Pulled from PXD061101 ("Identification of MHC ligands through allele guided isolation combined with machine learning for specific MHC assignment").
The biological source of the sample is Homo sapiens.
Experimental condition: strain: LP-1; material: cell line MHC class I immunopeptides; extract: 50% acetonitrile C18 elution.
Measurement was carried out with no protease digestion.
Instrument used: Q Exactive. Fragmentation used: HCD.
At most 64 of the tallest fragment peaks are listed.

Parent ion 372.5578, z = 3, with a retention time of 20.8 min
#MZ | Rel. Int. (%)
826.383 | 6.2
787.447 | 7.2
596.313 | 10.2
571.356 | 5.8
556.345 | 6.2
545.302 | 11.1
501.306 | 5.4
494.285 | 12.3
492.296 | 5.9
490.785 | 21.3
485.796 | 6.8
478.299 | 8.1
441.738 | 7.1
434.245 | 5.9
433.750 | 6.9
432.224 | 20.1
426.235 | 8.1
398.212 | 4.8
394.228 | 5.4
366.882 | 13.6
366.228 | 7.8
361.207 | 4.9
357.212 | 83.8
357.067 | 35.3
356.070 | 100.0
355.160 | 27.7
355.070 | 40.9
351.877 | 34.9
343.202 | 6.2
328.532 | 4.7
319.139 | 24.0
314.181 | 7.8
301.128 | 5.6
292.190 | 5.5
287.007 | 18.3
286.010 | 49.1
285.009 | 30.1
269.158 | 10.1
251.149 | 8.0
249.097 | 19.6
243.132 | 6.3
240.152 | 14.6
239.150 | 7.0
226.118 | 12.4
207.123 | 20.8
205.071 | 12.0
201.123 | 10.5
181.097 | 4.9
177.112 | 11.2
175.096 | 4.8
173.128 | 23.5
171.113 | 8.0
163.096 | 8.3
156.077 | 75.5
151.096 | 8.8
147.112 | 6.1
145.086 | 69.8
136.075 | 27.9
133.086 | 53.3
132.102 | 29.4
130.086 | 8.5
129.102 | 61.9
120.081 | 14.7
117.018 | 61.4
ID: KSLNKLLYH
Posterior probability: 0.99
Modifications: none
Calculated mass: 1114.6499 Da
Share of listed intensity explained: 16%
Backbone bonds with an ion: 6 of 8
Protein: E3 ubiquitin-protein ligase listerin (LTN1, O94822)
Residues: 1507-1515
Precursor neutral mass: 1114.652 Da
Order taken from the database: S2-L3, N4-K5
Marked peaks: 136.075 is Y immonium; 156.077 is y1; 301.128 is y2-H2O; 319.139 is y2; 366.882 is parent-NH3³⁺; 394.228 is y6²⁺; 426.235 is b4-NH3; 432.224 is y3; 494.285 is y8²⁺; 571.356 is b5; 787.447 is y6